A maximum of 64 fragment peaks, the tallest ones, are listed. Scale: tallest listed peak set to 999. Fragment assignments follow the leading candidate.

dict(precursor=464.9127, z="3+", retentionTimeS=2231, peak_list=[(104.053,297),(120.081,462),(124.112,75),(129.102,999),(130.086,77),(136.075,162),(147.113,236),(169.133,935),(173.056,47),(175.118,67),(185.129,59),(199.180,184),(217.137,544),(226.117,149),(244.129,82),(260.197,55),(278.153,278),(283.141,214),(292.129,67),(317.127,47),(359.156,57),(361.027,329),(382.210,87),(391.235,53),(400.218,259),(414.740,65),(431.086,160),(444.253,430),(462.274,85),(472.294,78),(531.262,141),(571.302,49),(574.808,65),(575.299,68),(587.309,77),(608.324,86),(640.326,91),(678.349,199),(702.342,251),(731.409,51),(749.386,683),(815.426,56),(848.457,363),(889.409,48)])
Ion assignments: 147.113 = y1 +K; 278.153 = y2 +M; 391.235 = y3 +L; 462.274 = y4 +A; 678.349 = y6 +SE; 749.386 = y7 +A; 848.457 = y8 +V; 574.808 = y11 2+ +GDK; 640.326 = y12 2+ +M; 129.102 = y1-H2O; 130.086 = y1-NH3; 217.137 = a2; 359.156 = int(ASEA); 400.218 = int(GDKV); 104.053 = M immonium
Best candidate: IMGDKVASEALMK, probability 0.99
Molecular formula: C59H105N15O19S2 | Monoisotopic mass: 1391.7153 Da | Explained intensity: 48% | Species: Homo sapiens | Precursor neutral mass: 1391.716 Da

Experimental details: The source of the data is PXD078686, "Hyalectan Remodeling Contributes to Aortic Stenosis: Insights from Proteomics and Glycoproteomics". The sample under study is from Homo sapiens. Recorded for this sample: material: aortic valve leaflet; extract: 4 M guanidine hydrochloride extract (core matrisome), deglycosylated. Proteins were subjected to digestion with trypsin. Instrument and fragmentation method: Q Exactive HF, HCD.